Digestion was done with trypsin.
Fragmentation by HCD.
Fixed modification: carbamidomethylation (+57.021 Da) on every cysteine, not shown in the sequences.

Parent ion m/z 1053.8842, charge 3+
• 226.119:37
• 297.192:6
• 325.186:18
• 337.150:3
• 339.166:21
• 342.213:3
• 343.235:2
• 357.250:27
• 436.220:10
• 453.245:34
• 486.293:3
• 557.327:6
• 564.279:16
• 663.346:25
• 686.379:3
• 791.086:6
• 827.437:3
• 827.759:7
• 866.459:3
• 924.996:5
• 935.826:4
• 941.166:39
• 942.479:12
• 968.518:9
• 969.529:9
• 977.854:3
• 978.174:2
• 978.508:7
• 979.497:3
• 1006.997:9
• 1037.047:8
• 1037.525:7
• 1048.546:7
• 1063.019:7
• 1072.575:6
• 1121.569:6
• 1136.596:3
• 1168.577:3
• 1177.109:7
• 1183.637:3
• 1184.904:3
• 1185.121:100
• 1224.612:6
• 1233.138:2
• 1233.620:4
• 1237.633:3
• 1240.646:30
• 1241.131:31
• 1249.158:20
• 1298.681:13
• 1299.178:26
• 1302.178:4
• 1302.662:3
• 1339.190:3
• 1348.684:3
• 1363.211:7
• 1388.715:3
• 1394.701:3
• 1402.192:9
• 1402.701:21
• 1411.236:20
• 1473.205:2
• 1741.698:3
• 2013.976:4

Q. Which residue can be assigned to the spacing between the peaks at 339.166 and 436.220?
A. The gap amounts to 97.054; the matching residue is proline (P) at residue mass 97.053.

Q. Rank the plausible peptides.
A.
#1 [Gln->pyro-Glu]-QVQPQVQPQAHSQGPRQVQLQQEAEPLK - 99%

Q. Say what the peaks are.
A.
m/z 1185.121: y21^2
m/z 941.166: y25^3
m/z 226.119: int. QP
m/z 453.245: int. VQPQ
m/z 1240.646: y22-17^2
m/z 357.250: y3
m/z 1299.178: y23^2 iso1
m/z 663.346: b6
m/z 1402.701: b25^2 iso1
m/z 339.166: b3
m/z 1411.236: y25^2
m/z 1249.158: y22^2
m/z 325.186: int. VQP
m/z 564.279: b5
m/z 1298.681: y23^2
m/z 942.479: y8
m/z 436.220: b4
m/z 1402.192: b25^2
m/z 968.518: y17^2
m/z 1037.047: y18^2
m/z 1072.575: y19^2
m/z 1224.612: b11
m/z 557.327: y5
m/z 924.996: y16^2
m/z 1302.178: b23^2
m/z 1237.633: b22^2
m/z 1136.596: y20^2
m/z 486.293: y4
m/z 686.379: y6
m/z 1183.637: y10